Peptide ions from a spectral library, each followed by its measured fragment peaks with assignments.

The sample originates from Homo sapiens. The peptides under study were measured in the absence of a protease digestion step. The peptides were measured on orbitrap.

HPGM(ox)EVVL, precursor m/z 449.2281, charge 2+
m/z=120.081, I=79; m/z=129.103, I=78; m/z=132.102, I=68 "y1"
m/z=136.076, I=66; m/z=173.129, I=20; m/z=183.113, I=14
m/z=201.124, I=10; m/z=220.092, I=12 "b4++"; m/z=231.171, I=20 "y2"
m/z=235.120, I=98 "b2"; m/z=245.154, I=10; m/z=249.099, I=22
m/z=259.093, I=14; m/z=267.110, I=41; m/z=274.131, I=14 "b3-H2O"
m/z=284.614, I=15 "b5++"; m/z=288.152, I=10; m/z=303.146, I=60
m/z=311.147, I=14; m/z=320.150, I=20; m/z=331.166, I=20
m/z=336.130, I=10; m/z=354.142, I=32; m/z=361.027, I=16
m/z=386.159, I=21; m/z=393.165, I=14; m/z=396.150, I=10
m/z=414.178, I=14; m/z=418.985, I=13; m/z=431.162, I=29 "internal-PGM(ox)E"
m/z=432.191, I=17; m/z=439.177, I=45 "b4"; m/z=441.201, I=12
m/z=455.190, I=11; m/z=466.231, I=12; m/z=467.841, I=15
m/z=483.185, I=50; m/z=502.235, I=16; m/z=504.222, I=43 "b5-CH4SO"
m/z=522.214, I=10; m/z=530.229, I=18 "internal-PGM(ox)EV"; m/z=533.214, I=13
m/z=540.225, I=14 "a5"; m/z=550.209, I=46 "b5-H2O"; m/z=557.283, I=20
m/z=568.220, I=100 "b5"; m/z=569.245, I=27; m/z=575.295, I=15
m/z=585.279, I=15; m/z=592.248, I=26; m/z=603.291, I=26 "b6-CH4SO"
m/z=620.244, I=29; m/z=621.284, I=35; m/z=638.254, I=10
m/z=639.294, I=31 "a6"; m/z=649.278, I=30 "b6-H2O"; m/z=656.353, I=11
m/z=667.289, I=54 "b6"; m/z=680.280, I=22; m/z=698.292, I=12
m/z=720.351, I=10; m/z=725.041, I=25; m/z=767.311, I=10
m/z=785.324, I=64
Chance of being right: 98%

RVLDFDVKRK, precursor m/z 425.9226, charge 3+
m/z=100.112, I=3; m/z=105.182, I=1; m/z=110.072, I=1
m/z=112.087, I=1 "immonium R-NH3"; m/z=120.081, I=27 "b2-NH3++"; m/z=129.102, I=17 "y1-H2O"
m/z=130.086, I=2 "y1-NH3"; m/z=130.758, I=4; m/z=130.773, I=2
m/z=130.783, I=10; m/z=130.793, I=4; m/z=130.798, I=2
m/z=130.808, I=2; m/z=132.102, I=3; m/z=136.076, I=2
m/z=141.102, I=3; m/z=147.113, I=2 "y1"; m/z=169.097, I=1
m/z=169.133, I=3; m/z=175.119, I=3; m/z=197.128, I=2
m/z=201.645, I=3; m/z=216.158, I=3 "y3++"; m/z=228.183, I=1 "a2"
m/z=256.687, I=6; m/z=257.178, I=4 "y4-NH3++"; m/z=263.102, I=2 "internal-DF"
m/z=268.154, I=1; m/z=303.214, I=10 "y2"; m/z=326.207, I=4
m/z=369.261, I=3 "b3"; m/z=402.282, I=8; m/z=409.901, I=4
m/z=412.302, I=5; m/z=414.280, I=3 "y3-NH3"; m/z=419.919, I=4 "prec-H2O+++"
m/z=431.309, I=31 "y3"; m/z=454.264, I=2; m/z=467.261, I=5 "b4-NH3"
m/z=484.288, I=79 "b4"; m/z=511.344, I=5; m/z=517.309, I=3
m/z=523.125, I=2; m/z=526.272, I=6; m/z=530.378, I=100 "y4"
m/z=623.327, I=6; m/z=631.356, I=11 "b5"; m/z=645.404, I=24 "y5"
m/z=664.377, I=7; m/z=674.396, I=3; m/z=682.431, I=2
m/z=720.379, I=3; m/z=729.357, I=4 "b6-NH3"; m/z=746.383, I=82 "b6"
m/z=774.460, I=7 "y6-H2O"; m/z=779.487, I=13; m/z=792.472, I=51 "y6"
m/z=1129.642, I=3 "b9"; m/z=1146.525, I=2; m/z=1147.657, I=59
m/z=1209.822, I=1; m/z=1239.739, I=3; m/z=1258.732, I=15
m/z=1275.749, I=93 "prec"
Chance of being right: 99%